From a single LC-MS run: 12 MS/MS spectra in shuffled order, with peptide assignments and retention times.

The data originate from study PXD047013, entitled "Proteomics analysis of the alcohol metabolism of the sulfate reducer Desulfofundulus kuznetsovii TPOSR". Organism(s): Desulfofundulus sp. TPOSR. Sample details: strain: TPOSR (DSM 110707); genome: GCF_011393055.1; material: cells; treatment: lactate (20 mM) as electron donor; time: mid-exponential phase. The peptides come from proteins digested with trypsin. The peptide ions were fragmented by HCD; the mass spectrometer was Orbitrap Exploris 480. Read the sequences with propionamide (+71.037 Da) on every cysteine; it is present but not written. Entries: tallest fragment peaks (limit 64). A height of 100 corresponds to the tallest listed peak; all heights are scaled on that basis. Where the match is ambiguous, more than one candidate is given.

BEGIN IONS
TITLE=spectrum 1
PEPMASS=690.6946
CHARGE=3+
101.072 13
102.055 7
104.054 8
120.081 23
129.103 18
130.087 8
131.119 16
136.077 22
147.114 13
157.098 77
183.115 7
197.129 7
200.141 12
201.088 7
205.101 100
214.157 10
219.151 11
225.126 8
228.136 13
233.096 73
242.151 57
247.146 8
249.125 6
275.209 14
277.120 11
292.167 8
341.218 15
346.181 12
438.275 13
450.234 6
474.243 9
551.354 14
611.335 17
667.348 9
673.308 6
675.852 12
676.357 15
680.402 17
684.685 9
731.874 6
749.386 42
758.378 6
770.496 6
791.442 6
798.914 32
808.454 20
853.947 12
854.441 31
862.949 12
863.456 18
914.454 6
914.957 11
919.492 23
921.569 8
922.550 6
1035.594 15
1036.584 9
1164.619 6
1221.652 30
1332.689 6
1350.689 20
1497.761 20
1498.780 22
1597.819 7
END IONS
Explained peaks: 147.114: y1 +K, 275.209: y2 +K, 438.275: y3 +Y, 551.354: y4 +L, 680.402: y5 +E, 808.454: y6 +Q, 1035.594: y8 +NL, 1164.619: y9 +E, 1221.652: y10 +G, 611.335: y10^2, 1350.689: y11 +E, 675.852: y11^2, 1497.761: y12 +F, 749.386: y12^2, 798.914: y13^2 +V, 862.949: y14^2 +Q, 919.492: y15^2 +L, 233.096: b2 +TM, 346.181: b3 +L, 474.243: b4 +Q, 129.103: y1-18, 130.087: y1-17, 791.442: y6-17, 1332.689: y11-18, 667.348: y11-17^2, 853.947: y14-18^2, 854.441: y14-17^2, 205.101: a2, 684.685: p-18^3, 200.141: internal QV-28, 214.157: internal LQ-28, 219.151: internal VF-28, 228.136: internal QV, 242.151: internal LQ, 247.146: internal VF, 249.125: internal FE-28, 277.120: internal FE, 292.167: internal YK, 341.218: internal LQV, 101.072: imm Q, 102.055: imm E, 104.054: imm M, 120.081: imm F, 136.077: imm Y, 676.357: y11^2+i, 863.456: y14^2+i
Rank 1: TMLQVFEGENLQELYKK
Reliability: 99%
RT: 38.2 min

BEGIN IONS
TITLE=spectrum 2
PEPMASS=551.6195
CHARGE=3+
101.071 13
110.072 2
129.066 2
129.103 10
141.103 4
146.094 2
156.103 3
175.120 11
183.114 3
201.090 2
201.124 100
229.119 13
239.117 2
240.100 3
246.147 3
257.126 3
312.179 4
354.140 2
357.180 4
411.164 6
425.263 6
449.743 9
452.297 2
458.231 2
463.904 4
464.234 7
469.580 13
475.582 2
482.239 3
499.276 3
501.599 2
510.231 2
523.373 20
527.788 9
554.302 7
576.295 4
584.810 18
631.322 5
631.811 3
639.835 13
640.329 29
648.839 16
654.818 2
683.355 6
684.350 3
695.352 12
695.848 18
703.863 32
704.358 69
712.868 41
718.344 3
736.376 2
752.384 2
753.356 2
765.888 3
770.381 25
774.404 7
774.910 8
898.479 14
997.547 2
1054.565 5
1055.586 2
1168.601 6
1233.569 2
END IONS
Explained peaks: 175.120: y1 +R, 312.179: y2 +H, 425.263: y3 +L, 554.302: y4 +E, 683.355: y5 +E, 770.381: y6 +S, 898.479: y7 +K, 449.743: y7^2, 997.547: y8 +V, 499.276: y8^2, 1054.565: y9 +G, 527.788: y9^2, 1168.601: y10 +N, 584.810: y10^2, 648.839: y11^2 +Q, 712.868: y12^2 +Q, 475.582: y12^3, 229.119: b2 +DI, 357.180: b3 +Q, 753.356: y6-17, 576.295: y10-17^2, 639.835: y11-18^2, 640.329: y11-17^2, 703.863: y12-18^2, 704.358: y12-17^2, 201.124: a2, 257.126: internal QQ, 101.071: imm Q, 110.072: imm H
Rank 1: DIQQNGVKSEELHR
Reliability: 99%
RT: 12.7 min

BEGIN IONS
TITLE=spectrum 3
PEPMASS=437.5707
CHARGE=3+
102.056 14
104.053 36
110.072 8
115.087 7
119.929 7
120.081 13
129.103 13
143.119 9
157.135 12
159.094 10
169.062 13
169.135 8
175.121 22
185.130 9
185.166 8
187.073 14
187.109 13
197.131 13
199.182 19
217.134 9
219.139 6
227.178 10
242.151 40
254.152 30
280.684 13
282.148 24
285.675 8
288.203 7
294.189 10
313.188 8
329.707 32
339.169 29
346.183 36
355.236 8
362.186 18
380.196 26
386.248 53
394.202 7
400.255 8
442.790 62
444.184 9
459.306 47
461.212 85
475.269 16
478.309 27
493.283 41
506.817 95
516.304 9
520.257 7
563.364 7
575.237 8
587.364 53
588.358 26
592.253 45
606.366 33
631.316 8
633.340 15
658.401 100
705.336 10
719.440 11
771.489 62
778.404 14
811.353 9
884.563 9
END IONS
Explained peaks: 175.121: y1 +R, 346.183: y3 +NG, 461.212: y4 +D, 592.253: y5 +M, 705.336: y6 +L, 380.196: b3 +ELH, 493.283: b4 +I, 606.366: b5 +I, 719.440: b6 +L, 444.184: y4-17, 362.186: b3-18, 475.269: b4-18, 588.358: b5-18, 102.056: a1, 104.053: imm M, 110.072: imm H
Rank 1: ELHIILMDNGR
Reliability: 99%
Probable co-eluting peptide: EGIGALLAQGVKR/3 at m/z 437.93, with 187.073: b2, 459.306: y4, 587.364: y5, 658.401: y6, 771.489: y7
RT: 28.7 min

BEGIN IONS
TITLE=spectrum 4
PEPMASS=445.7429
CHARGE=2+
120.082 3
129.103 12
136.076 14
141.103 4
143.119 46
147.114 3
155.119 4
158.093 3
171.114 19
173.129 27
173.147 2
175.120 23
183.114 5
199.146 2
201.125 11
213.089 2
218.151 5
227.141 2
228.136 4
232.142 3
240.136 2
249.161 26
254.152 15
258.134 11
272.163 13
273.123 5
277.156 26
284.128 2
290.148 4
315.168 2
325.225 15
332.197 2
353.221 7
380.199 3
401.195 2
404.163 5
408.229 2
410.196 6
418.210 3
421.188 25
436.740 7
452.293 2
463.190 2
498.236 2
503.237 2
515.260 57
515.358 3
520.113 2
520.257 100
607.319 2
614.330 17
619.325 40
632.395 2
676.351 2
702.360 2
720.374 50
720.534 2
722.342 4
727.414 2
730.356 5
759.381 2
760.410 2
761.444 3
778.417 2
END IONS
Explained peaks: 175.120: y1 +R, 290.148: y2 +D, 421.188: y3 +M, 520.257: y4 +V, 619.325: y5 +V, 720.374: y6 +T, 171.114: b2 +GL, 272.163: b3 +T, 158.093: y1-17, 273.123: y2-17, 404.163: y3-17, 702.360: y6-18, 408.229: y7-18^2, 254.152: b3-18, 353.221: b4-18, 452.293: b5-18, 143.119: a2, 436.740: p-18^2, 173.129: internal TV-28, 183.114: internal TV-18, 199.146: internal VV, 201.125: internal TV
Rank 1: GLTVVMDR
Reliability: 99%
RT: 22.1 min

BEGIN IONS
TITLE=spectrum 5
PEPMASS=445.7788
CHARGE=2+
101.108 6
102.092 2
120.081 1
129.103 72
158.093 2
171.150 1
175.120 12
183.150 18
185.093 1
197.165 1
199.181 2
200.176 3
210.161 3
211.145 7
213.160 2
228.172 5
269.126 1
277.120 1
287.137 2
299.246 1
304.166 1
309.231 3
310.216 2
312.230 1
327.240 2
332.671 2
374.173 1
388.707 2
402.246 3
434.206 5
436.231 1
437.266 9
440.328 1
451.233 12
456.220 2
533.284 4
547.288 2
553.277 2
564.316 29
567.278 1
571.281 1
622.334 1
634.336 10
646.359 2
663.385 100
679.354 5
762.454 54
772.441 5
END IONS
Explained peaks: 175.120: y1 +R, 304.166: y2 +E, 451.233: y3 +F, 564.316: y4 +L, 663.385: y5 +V, 762.454: y6 +V, 228.172: b2 +KV, 327.240: b3 +V, 440.328: b4 +L, 158.093: y1-17, 287.137: y2-17, 434.206: y3-17, 547.288: y4-17, 646.359: y5-17, 210.161: b2-18, 211.145: b2-17, 309.231: b3-18, 310.216: b3-17, 101.108: a1, 200.176: a2, 299.246: a3, 437.266: p-17^2, 213.160: internal VL, 277.120: internal FE, 312.230: internal VVL, 120.081: imm F
Rank 1: KVVLFER
Reliability: 99%
RT: 19.3 min

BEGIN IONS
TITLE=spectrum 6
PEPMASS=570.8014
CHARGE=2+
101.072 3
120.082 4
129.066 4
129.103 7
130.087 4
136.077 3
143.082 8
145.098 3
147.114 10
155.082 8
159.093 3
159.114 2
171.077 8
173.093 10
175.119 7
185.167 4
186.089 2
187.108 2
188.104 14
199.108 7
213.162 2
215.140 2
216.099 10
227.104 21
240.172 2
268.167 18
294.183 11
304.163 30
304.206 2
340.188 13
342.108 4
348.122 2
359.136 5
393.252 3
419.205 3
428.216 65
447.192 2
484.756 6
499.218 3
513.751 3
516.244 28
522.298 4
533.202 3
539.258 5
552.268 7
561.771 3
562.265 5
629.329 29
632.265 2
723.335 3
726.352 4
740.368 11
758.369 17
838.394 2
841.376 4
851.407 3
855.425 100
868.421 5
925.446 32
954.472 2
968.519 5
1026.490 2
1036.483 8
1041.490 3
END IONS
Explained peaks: 175.119: y1 +R, 304.163: y2 +E, 516.244: y4 +PD, 629.329: y5 +L, 758.369: y6 +E, 855.425: y7 +P, 428.216: y7^2, 484.756: y8^2 +L, 173.093: b2 +AT, 499.218: y4-17, 740.368: y6-18, 838.394: y7-17, 155.082: b2-18, 268.167: b3-18, 145.098: a2, 199.108: internal PE-28, 215.140: internal TL, 227.104: internal PE, 340.188: internal LPE, 552.268: internal PELPD
Rank 1: ATLPELPDER
Reliability: 99%
RT: 25.9 min

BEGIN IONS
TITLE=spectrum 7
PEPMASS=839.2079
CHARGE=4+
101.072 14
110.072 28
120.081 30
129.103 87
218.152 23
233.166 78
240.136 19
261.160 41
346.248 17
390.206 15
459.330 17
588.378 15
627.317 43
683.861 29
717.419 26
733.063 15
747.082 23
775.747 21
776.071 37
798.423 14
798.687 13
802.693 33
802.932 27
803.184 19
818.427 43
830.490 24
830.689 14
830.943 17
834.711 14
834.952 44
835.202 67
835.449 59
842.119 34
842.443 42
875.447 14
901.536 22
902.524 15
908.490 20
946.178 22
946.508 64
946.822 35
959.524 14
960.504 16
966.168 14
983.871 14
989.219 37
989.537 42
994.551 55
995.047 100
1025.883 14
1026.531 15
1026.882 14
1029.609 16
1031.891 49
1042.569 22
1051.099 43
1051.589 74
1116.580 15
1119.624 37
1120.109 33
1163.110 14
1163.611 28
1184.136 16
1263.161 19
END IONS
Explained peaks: 218.152: y2 +AK, 346.248: y3 +K, 459.330: y4 +L, 588.378: y5 +E, 717.419: y6 +E, 830.490: y7 +L, 901.536: y8 +A, 1029.609: y9 +Q, 994.551: y17^2, 1051.099: y18^2 +I, 1119.624: y19^2 +H, 946.178: y25^3, 1031.891: y27^3 +EK, 261.160: b2 +FI, 390.206: b3 +E, 875.447: b8, 1116.580: b10 +IQ, 627.317: b11^2 +H, 683.861: b12^2 +I, 1163.110: b20^2, 775.747: b20^3, 818.427: b21^3 +Q, 842.119: b22^3 +A, 129.103: y1-18, 798.423: y14-18^2, 1042.569: y18-17^2, 233.166: a2, 834.711: p-18^4, 834.952: p-17^4, 101.072: imm Q, 110.072: imm H, 120.081: imm F, 835.202: p-17^4+i, 835.449: p-17^4+2i, 946.508: y25^3+i, 995.047: y17^2+i, 1163.611: b20^2+i
Rank 1: FIEKNGEGIQHIAFRVENLEQALEELKAK
Reliability: 99%
RT: 41.0 min

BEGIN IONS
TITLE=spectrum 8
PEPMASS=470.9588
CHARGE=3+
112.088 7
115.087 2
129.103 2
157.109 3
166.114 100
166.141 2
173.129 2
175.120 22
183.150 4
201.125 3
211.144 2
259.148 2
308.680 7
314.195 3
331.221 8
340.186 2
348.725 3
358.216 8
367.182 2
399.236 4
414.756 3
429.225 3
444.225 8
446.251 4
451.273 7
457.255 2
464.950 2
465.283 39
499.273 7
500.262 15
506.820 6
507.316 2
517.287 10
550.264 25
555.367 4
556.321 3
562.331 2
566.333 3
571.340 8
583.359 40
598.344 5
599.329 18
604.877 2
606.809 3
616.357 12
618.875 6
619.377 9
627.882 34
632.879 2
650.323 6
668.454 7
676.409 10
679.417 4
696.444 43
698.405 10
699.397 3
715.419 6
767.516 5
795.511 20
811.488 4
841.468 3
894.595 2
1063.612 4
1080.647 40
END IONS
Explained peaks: 175.120: y1 +R, 331.221: y2 +R, 166.114: y2^2, 446.251: y3 +D, 517.287: y4 +A, 259.148: y4^2, 616.357: y5 +V, 308.680: y5^2, 715.419: y6 +V, 358.216: y6^2, 414.756: y7^2 +L, 506.820: y9^2 +AL, 571.340: y10^2 +E, 627.882: y11^2 +L, 399.236: b3 +RLE, 583.359: b5 +AL, 696.444: b6 +L, 348.725: b6^2, 795.511: b7 +V, 1080.647: b10 +VAD, 618.875: b11^2 +R, 157.109: y1-18, 314.195: y2-17, 429.225: y3-17, 499.273: y4-18, 500.262: y4-17, 598.344: y5-18, 599.329: y5-17, 698.405: y6-17, 811.488: y7-17, 562.331: y10-18^2, 619.377: y11-17^2, 566.333: b5-17, 679.417: b6-17, 1063.612: b10-17, 555.367: a5, 767.516: a7, 464.950: p-18^3, 465.283: p-17^3, 112.088: imm R-17
Rank 1: RLEALLVVADRR
Reliability: 99%
RT: 25.1 min

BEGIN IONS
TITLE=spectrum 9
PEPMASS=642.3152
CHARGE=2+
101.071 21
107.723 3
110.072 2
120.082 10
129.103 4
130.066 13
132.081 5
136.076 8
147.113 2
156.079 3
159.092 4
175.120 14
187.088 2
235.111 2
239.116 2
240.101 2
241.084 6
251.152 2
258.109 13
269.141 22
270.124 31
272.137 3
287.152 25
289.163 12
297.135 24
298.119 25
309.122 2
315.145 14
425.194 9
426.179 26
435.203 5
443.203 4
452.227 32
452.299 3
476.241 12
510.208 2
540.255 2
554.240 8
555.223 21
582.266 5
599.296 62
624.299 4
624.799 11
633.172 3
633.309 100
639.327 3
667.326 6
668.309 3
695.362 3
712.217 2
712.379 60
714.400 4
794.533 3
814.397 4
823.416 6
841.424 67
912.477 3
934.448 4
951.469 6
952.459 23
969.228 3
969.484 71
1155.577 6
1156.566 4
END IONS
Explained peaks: 175.120: y1 +R, 289.163: y2 +N, 452.227: y3 +Y, 599.296: y4 +F, 712.379: y5 +L, 841.424: y6 +E, 969.484: y7 +Q, 315.145: b2 +QW, 443.203: b3 +Q, 272.137: y2-17, 435.203: y3-17, 582.266: y4-17, 823.416: y6-18, 951.469: y7-18, 952.459: y7-17, 476.241: y7-18^2, 297.135: b2-18, 298.119: b2-17, 425.194: b3-18, 426.179: b3-17, 554.240: b4-18, 555.223: b4-17, 667.326: b5-18, 668.309: b5-17, 814.397: b6-18, 101.071: a1, 287.152: a2, 633.309: p-18^2, 240.101: internal QE-18, 258.109: internal QE, 120.082: imm F, 136.076: imm Y, 159.092: imm W
Rank 1: QWQELFYNR
Reliability: 99%
RT: 33.2 min

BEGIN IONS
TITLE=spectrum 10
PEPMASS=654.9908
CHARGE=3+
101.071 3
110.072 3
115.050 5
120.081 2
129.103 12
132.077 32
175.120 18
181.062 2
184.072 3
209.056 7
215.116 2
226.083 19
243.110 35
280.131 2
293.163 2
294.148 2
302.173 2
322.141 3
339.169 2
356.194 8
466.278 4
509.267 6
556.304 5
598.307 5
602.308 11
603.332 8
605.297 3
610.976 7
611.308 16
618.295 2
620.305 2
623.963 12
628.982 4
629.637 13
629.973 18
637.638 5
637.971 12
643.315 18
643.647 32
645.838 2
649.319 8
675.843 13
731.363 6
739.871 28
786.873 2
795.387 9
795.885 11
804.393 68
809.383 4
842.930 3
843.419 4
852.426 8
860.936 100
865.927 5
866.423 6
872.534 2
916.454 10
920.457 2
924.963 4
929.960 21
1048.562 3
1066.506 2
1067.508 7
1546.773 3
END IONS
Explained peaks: 175.120: y1 +R, 466.278: y3 +YK, 302.173: y4^2 +H, 509.267: y7^2 +REE, 602.308: y8^2 +W, 675.843: y9^2 +F, 739.871: y10^2 +Q, 804.393: y11^2 +E, 860.936: y12^2 +L, 924.963: y13^2 +Q, 243.110: b2 +NQ, 356.194: b3 +L, 843.419: y6-18, 731.363: y10-17^2, 795.387: y11-18^2, 795.885: y11-17^2, 852.426: y12-17^2, 916.454: y13-17^2, 226.083: b2-17, 339.169: b3-17, 215.116: a2, 649.319: p-17^3, 101.071: imm Q, 110.072: imm H, 120.081: imm F
Rank 1: NQLEQFWREEHYKR
Reliability: 90%
RT: 24.4 min

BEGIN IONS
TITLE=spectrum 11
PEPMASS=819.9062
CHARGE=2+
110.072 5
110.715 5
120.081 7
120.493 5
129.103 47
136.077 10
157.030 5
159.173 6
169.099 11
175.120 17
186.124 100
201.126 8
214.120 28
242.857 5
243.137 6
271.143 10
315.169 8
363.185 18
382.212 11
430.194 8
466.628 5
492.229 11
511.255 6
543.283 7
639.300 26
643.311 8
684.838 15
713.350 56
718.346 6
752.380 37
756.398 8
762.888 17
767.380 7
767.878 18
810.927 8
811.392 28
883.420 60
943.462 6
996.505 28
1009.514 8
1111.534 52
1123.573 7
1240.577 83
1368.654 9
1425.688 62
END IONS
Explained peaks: 175.120: y1 +R, 363.185: y3 +GM, 492.229: y4 +E, 639.300: y5 +F, 752.380: y6 +L, 883.420: y7 +M, 996.505: y8 +I, 1111.534: y9 +D, 1240.577: y10 +E, 1368.654: y11 +K, 684.838: y11^2, 1425.688: y12 +G, 713.350: y12^2, 762.888: y13^2 +V, 214.120: b2 +NV, 271.143: b3 +G, 643.311: b6 +KED, 756.398: b7 +I, 382.212: b4-17, 511.255: b5-17, 186.124: a2, 811.392: p-17^2, 315.169: internal GKE, 430.194: internal GKED, 120.081: imm F
Rank 1: NVGKEDIMLFEGMR
Reliability: 99%
RT: 32.4 min

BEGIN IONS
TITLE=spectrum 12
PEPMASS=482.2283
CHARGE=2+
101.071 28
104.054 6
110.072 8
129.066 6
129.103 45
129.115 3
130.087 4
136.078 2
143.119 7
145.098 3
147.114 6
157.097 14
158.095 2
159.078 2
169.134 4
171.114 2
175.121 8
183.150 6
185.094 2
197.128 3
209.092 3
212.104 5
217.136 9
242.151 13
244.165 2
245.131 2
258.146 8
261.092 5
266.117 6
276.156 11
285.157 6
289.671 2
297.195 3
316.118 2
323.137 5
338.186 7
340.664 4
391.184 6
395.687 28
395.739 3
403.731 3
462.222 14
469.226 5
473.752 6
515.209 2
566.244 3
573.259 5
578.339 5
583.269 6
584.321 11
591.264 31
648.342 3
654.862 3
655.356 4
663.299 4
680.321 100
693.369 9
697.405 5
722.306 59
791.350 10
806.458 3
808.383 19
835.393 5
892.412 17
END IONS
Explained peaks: 147.114: y1 +K, 276.156: y2 +E, 391.184: y3 +D, 462.222: y4 +A, 591.264: y5 +E, 722.306: y6 +M, 835.393: y7 +I, 892.412: y8 +G, 129.066: b2 +AG, 242.151: b3 +I, 129.103: y1-18, 130.087: y1-17, 258.146: y2-18, 101.071: a2, 316.118: internal EAD, 104.054: imm M
Rank 1: AGIMEADEK
Reliability: 99%
Probable co-eluting peptide: GVQPNMYR/2 at m/z 482.74, with 157.097: b2, 175.121: y1, 285.157: b3, 338.186: y2, 469.226: y3, 583.269: y4, 680.321: y5, 808.383: y6
RT: 15.3 min